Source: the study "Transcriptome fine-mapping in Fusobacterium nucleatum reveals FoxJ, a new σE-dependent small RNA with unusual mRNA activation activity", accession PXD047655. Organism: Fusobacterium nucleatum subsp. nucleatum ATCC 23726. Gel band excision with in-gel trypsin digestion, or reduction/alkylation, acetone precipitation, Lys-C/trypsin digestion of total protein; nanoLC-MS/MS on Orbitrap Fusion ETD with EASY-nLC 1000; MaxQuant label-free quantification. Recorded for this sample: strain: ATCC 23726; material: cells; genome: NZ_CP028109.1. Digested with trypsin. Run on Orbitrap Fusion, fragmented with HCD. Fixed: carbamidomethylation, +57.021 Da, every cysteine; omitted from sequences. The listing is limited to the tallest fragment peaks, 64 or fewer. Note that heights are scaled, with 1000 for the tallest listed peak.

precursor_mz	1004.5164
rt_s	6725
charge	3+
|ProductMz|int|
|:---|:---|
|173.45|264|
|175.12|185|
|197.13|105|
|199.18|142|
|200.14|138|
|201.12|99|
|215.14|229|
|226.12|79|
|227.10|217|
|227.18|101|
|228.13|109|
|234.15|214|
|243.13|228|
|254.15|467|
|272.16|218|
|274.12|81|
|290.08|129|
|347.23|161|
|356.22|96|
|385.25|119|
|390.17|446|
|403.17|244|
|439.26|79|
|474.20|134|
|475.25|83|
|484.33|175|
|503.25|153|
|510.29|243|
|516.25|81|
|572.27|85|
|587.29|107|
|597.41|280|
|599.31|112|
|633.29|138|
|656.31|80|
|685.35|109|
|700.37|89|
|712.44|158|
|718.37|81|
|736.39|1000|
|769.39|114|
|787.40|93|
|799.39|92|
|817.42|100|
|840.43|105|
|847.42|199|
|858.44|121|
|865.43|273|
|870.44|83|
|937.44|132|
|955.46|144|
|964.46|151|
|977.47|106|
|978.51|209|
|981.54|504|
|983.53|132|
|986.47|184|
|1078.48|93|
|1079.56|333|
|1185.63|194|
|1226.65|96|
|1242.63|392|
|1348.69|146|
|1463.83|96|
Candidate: ASILCELAINKEEANIYTLEPEYISK
Probability correct: 0.45
Alternative assignments: ASILCELALNKEEANIYTLEPEYISK (confidence 0.45)
Observed mass: 3010.527 Da
Assigned peaks (top candidate): 197.13 -> internal-TL-H2O, 199.18 -> internal-IL-CO, 200.14 -> internal-IN-CO, 201.12 -> internal-SI, 215.14 -> internal-TL, 227.10 -> internal-EP, 227.18 -> internal-IL, 228.13 -> internal-IN, 234.15 -> y2, 243.13 -> internal-EL, 254.15 -> b3-H2O, 272.16 -> b3, 274.12 -> internal-LC, 290.08 -> internal-CE, 347.23 -> y3, 385.25 -> b4, 390.17 -> internal-PEY, 403.17 -> internal-LCE, 474.20 -> internal-CELA, 503.25 -> internal-PEYI, 510.29 -> y4, 516.25 -> internal-ILCE, 656.31 -> b6-H2O, 718.37 -> y6-H2O, 736.39 -> y6, 769.39 -> b7-H2O, 787.40 -> b7, 840.43 -> b8-H2O, 847.42 -> y7-H2O, 858.44 -> b8, 865.43 -> y7, 978.51 -> y8, 1079.56 -> y9, 1242.63 -> y10